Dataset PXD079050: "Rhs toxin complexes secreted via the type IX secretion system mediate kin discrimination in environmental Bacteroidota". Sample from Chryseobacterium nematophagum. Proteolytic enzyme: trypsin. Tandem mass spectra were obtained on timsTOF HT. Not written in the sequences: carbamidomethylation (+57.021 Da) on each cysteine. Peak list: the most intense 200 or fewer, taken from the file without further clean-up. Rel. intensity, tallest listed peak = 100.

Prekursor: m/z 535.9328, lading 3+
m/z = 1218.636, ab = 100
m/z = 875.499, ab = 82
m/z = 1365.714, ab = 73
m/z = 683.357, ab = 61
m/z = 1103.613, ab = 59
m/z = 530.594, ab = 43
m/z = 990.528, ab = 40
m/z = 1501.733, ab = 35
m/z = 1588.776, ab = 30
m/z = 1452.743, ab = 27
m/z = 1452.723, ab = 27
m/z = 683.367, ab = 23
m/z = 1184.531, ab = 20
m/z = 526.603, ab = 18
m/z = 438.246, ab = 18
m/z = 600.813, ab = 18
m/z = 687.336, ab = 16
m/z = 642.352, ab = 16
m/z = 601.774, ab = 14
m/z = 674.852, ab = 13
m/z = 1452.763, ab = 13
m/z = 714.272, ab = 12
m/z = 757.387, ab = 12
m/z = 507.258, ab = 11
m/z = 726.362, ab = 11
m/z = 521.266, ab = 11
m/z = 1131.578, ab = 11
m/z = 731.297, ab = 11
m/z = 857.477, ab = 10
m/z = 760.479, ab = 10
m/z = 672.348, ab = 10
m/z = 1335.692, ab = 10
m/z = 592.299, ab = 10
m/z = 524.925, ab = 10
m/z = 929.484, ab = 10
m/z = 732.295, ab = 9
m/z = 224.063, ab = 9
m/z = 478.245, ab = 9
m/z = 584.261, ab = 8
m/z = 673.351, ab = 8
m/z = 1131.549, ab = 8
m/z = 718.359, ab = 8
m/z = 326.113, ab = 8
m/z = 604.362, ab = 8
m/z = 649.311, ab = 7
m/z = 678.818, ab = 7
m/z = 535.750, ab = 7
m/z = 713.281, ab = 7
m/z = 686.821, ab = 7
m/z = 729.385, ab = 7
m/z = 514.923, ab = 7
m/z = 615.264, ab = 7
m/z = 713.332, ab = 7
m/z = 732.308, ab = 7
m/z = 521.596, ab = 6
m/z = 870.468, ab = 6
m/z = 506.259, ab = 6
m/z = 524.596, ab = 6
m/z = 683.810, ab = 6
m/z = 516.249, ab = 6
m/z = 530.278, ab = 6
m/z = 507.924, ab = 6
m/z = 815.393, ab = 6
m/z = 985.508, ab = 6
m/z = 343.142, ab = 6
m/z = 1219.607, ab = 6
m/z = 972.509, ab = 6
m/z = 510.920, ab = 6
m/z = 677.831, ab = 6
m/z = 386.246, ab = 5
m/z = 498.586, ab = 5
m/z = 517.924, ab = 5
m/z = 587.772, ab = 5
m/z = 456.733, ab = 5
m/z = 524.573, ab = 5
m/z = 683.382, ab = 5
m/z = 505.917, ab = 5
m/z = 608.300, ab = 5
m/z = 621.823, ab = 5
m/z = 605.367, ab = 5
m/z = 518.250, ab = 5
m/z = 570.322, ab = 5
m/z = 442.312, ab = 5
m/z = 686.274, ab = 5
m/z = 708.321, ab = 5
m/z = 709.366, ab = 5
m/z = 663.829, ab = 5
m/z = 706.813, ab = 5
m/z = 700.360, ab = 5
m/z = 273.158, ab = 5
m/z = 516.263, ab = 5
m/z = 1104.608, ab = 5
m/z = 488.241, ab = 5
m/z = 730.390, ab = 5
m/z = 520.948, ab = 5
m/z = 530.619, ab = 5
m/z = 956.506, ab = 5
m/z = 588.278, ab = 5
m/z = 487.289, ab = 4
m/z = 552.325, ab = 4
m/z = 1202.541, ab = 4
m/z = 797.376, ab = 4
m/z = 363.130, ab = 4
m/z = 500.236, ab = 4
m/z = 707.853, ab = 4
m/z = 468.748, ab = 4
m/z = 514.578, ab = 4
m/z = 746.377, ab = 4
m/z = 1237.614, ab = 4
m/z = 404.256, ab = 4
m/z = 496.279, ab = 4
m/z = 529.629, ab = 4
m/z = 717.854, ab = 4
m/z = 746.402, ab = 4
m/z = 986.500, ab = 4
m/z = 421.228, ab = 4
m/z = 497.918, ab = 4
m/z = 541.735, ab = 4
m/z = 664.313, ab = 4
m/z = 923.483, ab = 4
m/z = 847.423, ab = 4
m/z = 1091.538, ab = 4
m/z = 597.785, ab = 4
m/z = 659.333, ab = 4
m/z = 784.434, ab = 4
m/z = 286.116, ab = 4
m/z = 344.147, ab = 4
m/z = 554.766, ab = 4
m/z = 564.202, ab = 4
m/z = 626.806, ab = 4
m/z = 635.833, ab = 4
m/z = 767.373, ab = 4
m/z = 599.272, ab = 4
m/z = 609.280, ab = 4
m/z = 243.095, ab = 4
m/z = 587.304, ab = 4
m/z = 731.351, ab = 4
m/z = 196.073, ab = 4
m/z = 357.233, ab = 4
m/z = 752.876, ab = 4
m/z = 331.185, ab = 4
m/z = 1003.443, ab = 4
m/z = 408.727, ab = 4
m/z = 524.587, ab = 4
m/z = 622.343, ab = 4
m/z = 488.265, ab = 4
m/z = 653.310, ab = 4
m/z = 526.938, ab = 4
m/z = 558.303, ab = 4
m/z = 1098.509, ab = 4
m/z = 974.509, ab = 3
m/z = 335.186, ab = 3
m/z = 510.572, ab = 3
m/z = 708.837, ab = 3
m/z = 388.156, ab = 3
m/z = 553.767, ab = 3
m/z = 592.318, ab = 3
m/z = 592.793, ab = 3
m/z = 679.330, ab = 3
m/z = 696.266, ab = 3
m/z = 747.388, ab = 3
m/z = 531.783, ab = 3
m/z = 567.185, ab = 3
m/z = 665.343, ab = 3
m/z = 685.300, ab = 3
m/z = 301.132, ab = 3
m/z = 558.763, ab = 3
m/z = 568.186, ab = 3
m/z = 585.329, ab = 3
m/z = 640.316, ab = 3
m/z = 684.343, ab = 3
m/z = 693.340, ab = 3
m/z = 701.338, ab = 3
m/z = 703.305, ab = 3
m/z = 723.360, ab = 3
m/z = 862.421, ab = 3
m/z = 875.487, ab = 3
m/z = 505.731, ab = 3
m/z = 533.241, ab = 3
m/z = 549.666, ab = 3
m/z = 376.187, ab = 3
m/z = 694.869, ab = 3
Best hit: NGS(-18.01)FDIDDRISLGSK
Probability: 85%
Lower-ranked matches: something else, 15%
Mods: dehydration on S3; Molecular formula: C68H108N20O25; Calculated monoisotopic mass: 1604.7794 Da; Intensity explained: 42%; Backbone bonds with an ion: 11 of 14; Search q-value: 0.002; Measured neutral mass: 1604.777 Da
Fragment matches: b3-NH3 = 224.063 | y3-H2O = 273.158 | int. DID = 344.147 | int. FDI = 376.187 | y4-H2O = 386.246 | b4 = 388.156 | y4 = 404.256 | y8^2 = 438.246 | y14^3 = 497.918 | y11-H2O^2 = 600.813 | b11^2 = 601.774 | y6 = 604.362 | y6 iso1 = 605.367 | b12-H2O^2 = 649.311 | y12-NH3^2 = 674.852 | b13-H2O^2 = 677.831 | y12^2 = 683.357 | b13^2 = 686.821 | a7 = 703.305 | y13-NH3^2 = 709.366 | b7-H2O = 713.281 | b7-NH3 = 714.272 | y13^2 = 717.854 | b7 = 731.297 | b7 iso1 = 732.295 | y14^2 = 746.377 | y7 = 760.479 | y8-H2O = 857.477 | y8 = 875.499 | y9-H2O = 972.509 | y9 = 990.528 | b10-NH3 = 1098.509 | y10 = 1103.613 | y10 iso1 = 1104.608 | b11-H2O = 1184.531 | b11 = 1202.541 | y11 = 1218.636 | y12 = 1365.714